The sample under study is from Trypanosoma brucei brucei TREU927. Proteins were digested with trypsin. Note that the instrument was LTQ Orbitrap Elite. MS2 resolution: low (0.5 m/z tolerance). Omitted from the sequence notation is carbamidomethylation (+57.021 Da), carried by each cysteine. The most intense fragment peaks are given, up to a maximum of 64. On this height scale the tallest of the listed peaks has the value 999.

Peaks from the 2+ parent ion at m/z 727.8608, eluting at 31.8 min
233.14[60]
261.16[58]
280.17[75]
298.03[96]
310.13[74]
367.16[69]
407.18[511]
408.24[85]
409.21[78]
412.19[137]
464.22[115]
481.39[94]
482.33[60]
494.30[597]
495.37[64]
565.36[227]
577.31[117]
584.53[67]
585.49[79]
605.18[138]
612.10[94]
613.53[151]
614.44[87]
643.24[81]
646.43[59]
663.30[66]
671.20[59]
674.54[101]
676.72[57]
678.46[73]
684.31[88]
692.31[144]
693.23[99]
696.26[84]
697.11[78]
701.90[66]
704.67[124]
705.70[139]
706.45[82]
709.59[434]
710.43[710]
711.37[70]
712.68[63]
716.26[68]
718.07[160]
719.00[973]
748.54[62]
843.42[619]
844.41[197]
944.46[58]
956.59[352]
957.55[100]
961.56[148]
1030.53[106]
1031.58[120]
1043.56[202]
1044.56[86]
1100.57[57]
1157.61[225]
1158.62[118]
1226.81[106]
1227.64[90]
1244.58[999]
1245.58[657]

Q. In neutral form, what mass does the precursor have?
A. (m/z − 1.00728) × 2 = 1453.707 Da.

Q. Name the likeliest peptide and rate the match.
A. PLSNSLDYASPYK (prob. 0.99)

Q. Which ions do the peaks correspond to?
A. 280.17 -> b3-H2O, 310.13 -> y2, 407.18 -> y3, 408.24 -> y3 M+1, 412.19 -> b4, 494.30 -> y4, 495.37 -> y4 M+1, 565.36 -> y5, 710.43 -> b7-NH3 or y6-H2O, 719.00 -> precursor-H2O²⁺, 843.42 -> y7, 844.41 -> y7 M+1, 944.46 -> b9-NH3, 956.59 -> y8, 957.55 -> y8 M+1, 961.56 -> b9, 1030.53 -> b10-H2O, 1031.58 -> b10-NH3, 1043.56 -> y9, 1044.56 -> y9 M+1, 1157.61 -> y10, 1158.62 -> y10 M+1, 1244.58 -> y11, 1245.58 -> y11 M+1

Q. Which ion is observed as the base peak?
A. The signal at m/z 1244.58 corresponds to y11, namely the last 11 residues (SNSLDYASPYK), charge 1+.

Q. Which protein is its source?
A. Uncharacterized protein (Tb07.13M20.300, Q57YB5), residues 497 to 509.

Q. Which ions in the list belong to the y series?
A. y2, y3, y4, y5, y7, y8, y9, y10 and y11.